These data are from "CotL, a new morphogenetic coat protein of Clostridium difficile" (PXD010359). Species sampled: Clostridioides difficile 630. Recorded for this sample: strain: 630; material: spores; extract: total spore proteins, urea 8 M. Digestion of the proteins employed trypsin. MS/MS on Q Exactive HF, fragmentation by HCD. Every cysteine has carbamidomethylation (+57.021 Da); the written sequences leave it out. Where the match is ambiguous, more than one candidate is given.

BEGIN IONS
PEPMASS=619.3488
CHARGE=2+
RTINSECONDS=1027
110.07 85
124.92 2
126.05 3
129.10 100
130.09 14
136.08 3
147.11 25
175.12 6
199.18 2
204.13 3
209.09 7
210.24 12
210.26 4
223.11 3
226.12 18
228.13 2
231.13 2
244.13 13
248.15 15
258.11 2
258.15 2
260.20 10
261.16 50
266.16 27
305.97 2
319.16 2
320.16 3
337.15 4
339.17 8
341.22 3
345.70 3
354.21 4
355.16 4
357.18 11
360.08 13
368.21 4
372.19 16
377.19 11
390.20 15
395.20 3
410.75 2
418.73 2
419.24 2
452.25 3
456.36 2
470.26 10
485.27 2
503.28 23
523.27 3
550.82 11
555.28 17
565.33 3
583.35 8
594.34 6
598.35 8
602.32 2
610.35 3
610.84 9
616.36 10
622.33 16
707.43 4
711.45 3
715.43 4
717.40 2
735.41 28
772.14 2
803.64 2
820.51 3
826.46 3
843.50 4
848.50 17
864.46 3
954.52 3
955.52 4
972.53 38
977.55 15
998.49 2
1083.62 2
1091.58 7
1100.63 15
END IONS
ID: HKEQVIIENK [high, 99%]
Modifications: none | Molecular formula: C54H92N16O17 | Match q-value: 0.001 | Peptide ends: one end was not made by the enzyme | Order taken from the database: none
Fragment matches:
129.10  y1-H2O
110.07  Imm-H
261.16  y2
972.53  y8
735.41  b6
266.16  b2
147.11  y1
503.28  y4
848.50  b7
372.19  y3-H2O
622.33  b5
248.15  b2-H2O
1100.63  y9
390.20  y3
977.55  b8
130.09  y1-NH3
244.13  y2-NH3
357.18  int(EQV)
550.82  y9²⁺
377.19  b3-H2O
470.26  int(EQVI)
616.36  y5
610.84  p-NH3²⁺
339.17  int(EQV-H2O)
598.35  y5-H2O
1091.58  b9
594.34  a5
843.50  y7
368.21  b6²⁺
715.43  y6
955.52  y8-NH3
523.27  b4
610.35  p-H2O²⁺
826.46  y7-NH3
395.20  b3
954.52  y8-H2O
485.27  y4-H2O
258.11  int(EQ)
228.13  int(QV)
258.15  int(KE)